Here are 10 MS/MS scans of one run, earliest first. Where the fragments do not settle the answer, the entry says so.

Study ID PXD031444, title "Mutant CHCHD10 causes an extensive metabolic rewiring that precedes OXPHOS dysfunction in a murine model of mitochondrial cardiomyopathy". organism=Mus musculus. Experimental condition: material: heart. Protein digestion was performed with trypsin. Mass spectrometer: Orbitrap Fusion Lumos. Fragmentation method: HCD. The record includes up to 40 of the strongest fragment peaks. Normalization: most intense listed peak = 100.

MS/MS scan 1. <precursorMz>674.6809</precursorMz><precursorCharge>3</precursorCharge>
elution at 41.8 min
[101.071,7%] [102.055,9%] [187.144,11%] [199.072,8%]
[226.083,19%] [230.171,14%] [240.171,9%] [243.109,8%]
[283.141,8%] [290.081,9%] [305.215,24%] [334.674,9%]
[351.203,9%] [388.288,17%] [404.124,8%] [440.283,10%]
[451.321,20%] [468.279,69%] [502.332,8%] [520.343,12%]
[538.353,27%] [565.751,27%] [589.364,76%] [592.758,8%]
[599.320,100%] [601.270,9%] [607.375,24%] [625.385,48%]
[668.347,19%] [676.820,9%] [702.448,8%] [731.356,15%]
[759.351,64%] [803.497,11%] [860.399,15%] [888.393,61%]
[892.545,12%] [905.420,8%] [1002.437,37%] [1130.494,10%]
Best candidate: (+304.21)-YMC(+57.02)ENQAT(-18.01)ISSK(+304.21)
Estimated probability: 0.65
Competing matches: (+304.21)-YMC(+57.02)ENQATIS(-18.01)SK(+304.21) 0.15
Annotation, taking the likeliest candidate: y1 = 451.321, y2 = 538.353, y3 = 625.385, y6 = 892.545, b1 = 468.279, b2 = 599.320, b3 = 759.351, b4 = 888.393, b5 = 1002.437, b6 = 1130.494, y2-H2O = 520.343, y3-H2O = 607.375, y5-H2O = 803.497, a1 = 440.283, a3 = 731.356, a4 = 860.399, internal-NQ = 243.109, internal-QAT(-18.01) = 283.141, internal-C(+57.02)E = 290.081, internal-C(+57.02)EN = 404.124, imm(Q) = 101.071, imm(E) = 102.055, tag ion = 305.215

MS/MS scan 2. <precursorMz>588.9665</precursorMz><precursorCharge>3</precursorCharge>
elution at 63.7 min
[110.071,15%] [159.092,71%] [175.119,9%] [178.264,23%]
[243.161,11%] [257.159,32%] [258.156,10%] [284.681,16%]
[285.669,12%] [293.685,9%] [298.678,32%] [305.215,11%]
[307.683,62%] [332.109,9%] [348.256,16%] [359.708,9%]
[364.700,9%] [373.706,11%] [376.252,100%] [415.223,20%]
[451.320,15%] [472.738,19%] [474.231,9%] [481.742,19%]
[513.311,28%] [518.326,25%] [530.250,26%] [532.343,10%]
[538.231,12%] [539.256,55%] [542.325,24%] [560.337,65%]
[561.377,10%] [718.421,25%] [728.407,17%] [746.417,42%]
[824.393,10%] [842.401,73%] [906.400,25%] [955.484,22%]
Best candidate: (+304.21)-APSWID(-18.01)TGLSEM(+15.99)R
Estimated probability: 0.45
Competing matches: (+304.21)-APSWIDT(-18.01)GLSEM(+15.99)R 0.40
Protein: Alpha-crystallin B chain (Cryab, P23927) | Residues: 57-69
Annotation, taking the likeliest candidate: y1 = 175.119, y4 = 538.231, y8 = 906.400, b1 = 376.252, b3 = 560.337, b4 = 746.417, y2-CH4SO = 258.156, y4-CH4SO = 474.231, y8-CH4SO = 842.401, y9-CH4SO = 955.484, b3-H2O = 542.325, b4-H2O = 728.407, a1 = 348.256, a3 = 532.343, a4 = 718.421, imm(W) = 159.092, tag ion = 305.215

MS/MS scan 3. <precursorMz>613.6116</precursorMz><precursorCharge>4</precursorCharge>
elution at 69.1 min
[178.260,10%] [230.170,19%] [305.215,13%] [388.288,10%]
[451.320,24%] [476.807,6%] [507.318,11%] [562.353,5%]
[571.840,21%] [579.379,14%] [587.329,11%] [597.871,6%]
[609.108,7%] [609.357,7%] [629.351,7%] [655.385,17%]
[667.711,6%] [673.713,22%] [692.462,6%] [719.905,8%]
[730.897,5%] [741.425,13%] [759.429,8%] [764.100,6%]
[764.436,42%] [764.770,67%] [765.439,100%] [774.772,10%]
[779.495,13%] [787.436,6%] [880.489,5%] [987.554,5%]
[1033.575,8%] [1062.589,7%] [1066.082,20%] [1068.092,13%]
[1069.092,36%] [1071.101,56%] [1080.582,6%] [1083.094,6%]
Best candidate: (+304.21)-SK(+304.21)QLEDELVSLQK(+304.21) with a sodium ion in place of a proton (+21.982 Da); the site is not settled
Estimated probability: 0.90
Competing matches: none
Protein: Tropomyosin alpha-1 chain (Tpm1, P58771) | Residues: 36-48
Annotation: y1 = 451.320, y2 = 579.379, y3 = 692.462, y4 = 779.495, y7++ = 571.840, y8++ = 629.351, b3++ = 476.807, b5++ = 597.871, b6++ = 655.385, b7++ = 730.897, b8++ = 787.436, b10++ = 880.489, y2-NH3 = 562.353, parent-H2O++++ = 609.108, parent-NH3++++ = 609.357, tag ion = 305.215

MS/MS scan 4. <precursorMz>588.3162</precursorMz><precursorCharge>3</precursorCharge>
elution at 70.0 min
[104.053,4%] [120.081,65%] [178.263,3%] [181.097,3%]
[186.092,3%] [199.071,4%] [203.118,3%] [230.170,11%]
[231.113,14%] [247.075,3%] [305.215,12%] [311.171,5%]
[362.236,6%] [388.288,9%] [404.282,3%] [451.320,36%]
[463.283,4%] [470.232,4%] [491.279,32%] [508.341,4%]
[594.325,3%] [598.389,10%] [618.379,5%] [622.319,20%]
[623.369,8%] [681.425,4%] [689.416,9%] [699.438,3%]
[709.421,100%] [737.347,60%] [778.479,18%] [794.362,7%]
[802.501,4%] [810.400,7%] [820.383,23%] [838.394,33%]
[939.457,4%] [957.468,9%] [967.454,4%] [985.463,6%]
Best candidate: (+304.21)-GEMDTFPT(-18.01)FK(+304.21)
Estimated probability: 0.85
Competing matches: none
Matched intensity: 66% | Bonds covered: 9 of 9 | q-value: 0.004 | Protein: ATP synthase peripheral stalk subunit F6, mitochondrial (Atp5pf, P97450) | Residues: 85-94
Annotation: y1 = 451.320, y2 = 598.389, y3 = 681.425, y4 = 778.479, b1 = 362.236, b2 = 491.279, b3 = 622.319, b4 = 737.347, b5 = 838.394, b6 = 985.463, b5-H2O = 820.383, b6-H2O = 967.454, a3 = 594.325, a5 = 810.400, a6 = 957.468, internal-PT(-18.01) = 181.097, internal-T(-18.01)F-CO = 203.118, internal-T(-18.01)F = 231.113, internal-MD = 247.075, imm(M) = 104.053, imm(F) = 120.081, tag ion = 305.215

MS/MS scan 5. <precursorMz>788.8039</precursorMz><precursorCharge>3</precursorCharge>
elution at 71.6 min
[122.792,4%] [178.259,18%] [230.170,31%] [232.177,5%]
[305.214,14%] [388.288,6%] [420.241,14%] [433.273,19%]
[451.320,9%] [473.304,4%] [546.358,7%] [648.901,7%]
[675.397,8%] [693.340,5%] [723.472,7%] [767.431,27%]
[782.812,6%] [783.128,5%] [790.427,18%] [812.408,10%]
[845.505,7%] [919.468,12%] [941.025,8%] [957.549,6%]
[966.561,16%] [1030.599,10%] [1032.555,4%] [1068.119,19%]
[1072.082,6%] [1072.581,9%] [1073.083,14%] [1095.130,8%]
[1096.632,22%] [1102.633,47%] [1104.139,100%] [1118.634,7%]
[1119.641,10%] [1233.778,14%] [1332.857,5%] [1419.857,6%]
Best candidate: unknown

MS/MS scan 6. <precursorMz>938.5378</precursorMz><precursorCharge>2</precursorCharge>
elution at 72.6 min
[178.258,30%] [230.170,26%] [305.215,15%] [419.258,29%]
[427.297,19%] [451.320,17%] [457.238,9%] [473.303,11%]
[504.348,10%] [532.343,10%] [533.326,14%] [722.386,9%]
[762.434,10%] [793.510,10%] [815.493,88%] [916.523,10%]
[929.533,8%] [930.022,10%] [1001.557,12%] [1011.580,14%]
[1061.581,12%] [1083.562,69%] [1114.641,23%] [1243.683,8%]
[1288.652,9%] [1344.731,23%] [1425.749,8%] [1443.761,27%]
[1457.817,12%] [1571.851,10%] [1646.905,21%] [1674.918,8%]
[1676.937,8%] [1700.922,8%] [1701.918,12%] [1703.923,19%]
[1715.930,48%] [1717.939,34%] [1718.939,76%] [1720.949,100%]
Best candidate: (+304.21)-NITEIADLTQK(+304.21) + a sodium ion in place of a proton (+21.982 Da) (site open)
Estimated probability: 0.90
Competing matches: none
Protein: Troponin I, cardiac muscle (Tnni3, P48787) | Residues: 122-132
Annotation: y1 = 451.320, y4 = 793.510, y6 = 1001.557, y7 = 1114.641, y8 = 1243.683, y9 = 1344.731, y10 = 1457.817, b1 = 419.258, b2 = 532.343, b4 = 762.434, b7 = 1083.562, b10 = 1425.749, a2 = 504.348, parent-H2O++ = 929.533, parent-NH3++ = 930.022, tag ion = 305.215

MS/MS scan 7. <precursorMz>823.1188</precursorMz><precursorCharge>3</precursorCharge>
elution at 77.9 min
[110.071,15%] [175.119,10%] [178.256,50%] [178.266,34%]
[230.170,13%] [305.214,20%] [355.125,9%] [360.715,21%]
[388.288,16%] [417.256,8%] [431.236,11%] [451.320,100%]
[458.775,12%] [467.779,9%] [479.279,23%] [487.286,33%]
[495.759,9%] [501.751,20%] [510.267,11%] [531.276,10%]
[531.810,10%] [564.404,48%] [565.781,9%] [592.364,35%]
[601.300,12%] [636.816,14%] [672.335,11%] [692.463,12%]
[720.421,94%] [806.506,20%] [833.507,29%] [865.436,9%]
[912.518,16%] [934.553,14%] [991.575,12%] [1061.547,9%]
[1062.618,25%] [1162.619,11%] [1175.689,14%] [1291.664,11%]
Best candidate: (+304.21)-NYPEGHQAAAVLPVLDLAQ(+0.98)R
Estimated probability: 0.55
Competing matches: (+304.21)-NYPEGHQAAAVLPVLDLAQR at M+1 0.20
Annotation, taking the likeliest candidate: y1 = 175.119, y8 = 912.518, b5 = 865.436, b6++ = 501.751, b7++ = 565.781, b8++ = 601.300, b9++ = 636.816, b10++ = 672.335, imm(H) = 110.071, tag ion = 305.214

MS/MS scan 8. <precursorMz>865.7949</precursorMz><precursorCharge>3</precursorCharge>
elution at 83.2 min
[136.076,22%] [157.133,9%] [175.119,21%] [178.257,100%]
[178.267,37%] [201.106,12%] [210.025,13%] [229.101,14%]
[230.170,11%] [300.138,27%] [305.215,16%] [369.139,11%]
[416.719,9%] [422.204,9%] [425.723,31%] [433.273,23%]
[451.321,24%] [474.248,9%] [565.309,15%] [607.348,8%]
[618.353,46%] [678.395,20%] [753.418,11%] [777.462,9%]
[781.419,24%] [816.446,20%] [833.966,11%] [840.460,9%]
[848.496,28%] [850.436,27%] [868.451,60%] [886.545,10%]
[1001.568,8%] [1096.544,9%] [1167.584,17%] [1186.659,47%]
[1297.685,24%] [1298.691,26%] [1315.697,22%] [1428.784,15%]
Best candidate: (+304.21)-QGQYSPMAIEE(-18.01)QVAVIYAGVR
Estimated probability: 0.85
Competing matches: none
Matched intensity: 63% | Bonds covered: 13 of 20 | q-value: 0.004 | Protein: ATP synthase F(1) complex subunit alpha, mitochondrial (Atp5f1a, Q03265) | Residues: 473-493
Annotation: y1 = 175.119, y5 = 565.309, y6 = 678.395, y7 = 777.462, y8 = 848.496, y11 = 1186.659, y12 = 1315.697, y13 = 1428.784, b1 = 433.273, b3 = 618.353, b4 = 781.419, b5 = 868.451, b7 = 1096.544, b8 = 1167.584, y12-H2O = 1297.685, b5-H2O = 850.436, a4 = 753.418, internal-PM-CO = 201.106, internal-PM = 229.101, internal-PMA = 300.138, internal-EE(-18.01)Q = 369.139, imm(Y) = 136.076, tag ion = 305.215, y12-H2O iso1 = 1298.691

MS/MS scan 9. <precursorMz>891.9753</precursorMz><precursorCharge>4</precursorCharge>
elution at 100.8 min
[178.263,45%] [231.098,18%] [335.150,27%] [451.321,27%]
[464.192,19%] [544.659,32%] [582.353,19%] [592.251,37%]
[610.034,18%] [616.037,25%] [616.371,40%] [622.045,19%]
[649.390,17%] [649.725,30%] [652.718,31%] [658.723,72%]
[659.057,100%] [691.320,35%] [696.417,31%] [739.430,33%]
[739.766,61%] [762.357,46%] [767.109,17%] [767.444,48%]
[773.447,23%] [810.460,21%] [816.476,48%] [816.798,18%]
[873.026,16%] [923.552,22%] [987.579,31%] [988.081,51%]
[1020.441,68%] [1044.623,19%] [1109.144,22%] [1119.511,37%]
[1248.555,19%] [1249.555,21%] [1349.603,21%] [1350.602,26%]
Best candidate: (+304.21)-K(+304.21)K(+304.21)MESDLTQ(+0.98)LQTEVEEAVQEC(+57.02)R
Estimated probability: 0.55
Competing matches: (+304.21)-K(+304.21)K(+304.21)MESDLTQLQTEVEEAVQEC(+57.02)R at M+1 0.25; (+304.21)-K(+304.21)K(+304.21)MESDLTQLQ(+0.98)TEVEEAVQEC(+57.02)R 0.15
Protein: Myosin-6 (Myh6, Q02566) | Residues: 1730-1751
Annotation, taking the likeliest candidate: y2 = 335.150, y3 = 464.192, y4 = 592.251, y5 = 691.320, y6 = 762.357, y8 = 1020.441, y9 = 1119.511, y10 = 1248.555, y11 = 1349.603, b6+++ = 544.659, b7++ = 873.026, b7+++ = 582.353, b8++ = 923.552, b8+++ = 616.037, b9++ = 988.081, b9+++ = 659.057, b10++ = 1044.623, b11+++ = 739.430, internal-TQ(+0.98) = 231.098, b8+++ iso1 = 616.371, b11+++ iso1 = 739.766, y10 iso1 = 1249.555, y11 iso1 = 1350.602

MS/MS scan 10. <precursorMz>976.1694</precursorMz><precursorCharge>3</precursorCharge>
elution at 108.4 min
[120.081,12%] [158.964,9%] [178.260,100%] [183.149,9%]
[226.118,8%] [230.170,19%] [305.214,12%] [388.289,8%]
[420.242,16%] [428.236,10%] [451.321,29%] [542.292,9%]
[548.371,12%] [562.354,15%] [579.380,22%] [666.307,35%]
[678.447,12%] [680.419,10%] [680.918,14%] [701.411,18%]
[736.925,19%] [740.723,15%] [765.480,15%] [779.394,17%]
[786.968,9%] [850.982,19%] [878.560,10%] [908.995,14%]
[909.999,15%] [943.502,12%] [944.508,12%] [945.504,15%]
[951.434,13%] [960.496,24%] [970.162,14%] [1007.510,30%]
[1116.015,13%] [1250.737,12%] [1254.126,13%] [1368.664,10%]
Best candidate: (+304.21)-DMDLIDVNEAFAPQFLSVQK(+304.21) + a potassium ion in place of a proton (+37.956 Da) (site open)
Estimated probability: 0.90
Competing matches: none
Protein: 3-ketoacyl-CoA thiolase, mitochondrial (Acaa2, Q8BWT1) | Residues: 313-332
Annotation: y1 = 451.321, y2 = 579.380, y3 = 678.447, y4 = 765.480, y5 = 878.560, y8 = 1250.737, y14++ = 960.496, y19++ = 1254.126, b1 = 420.242, b3 = 666.307, b4 = 779.394, b6 = 1007.510, y2-NH3 = 562.354, parent-H2O+++ = 970.162, internal-PQ = 226.118, imm(F) = 120.081, tag ion = 305.214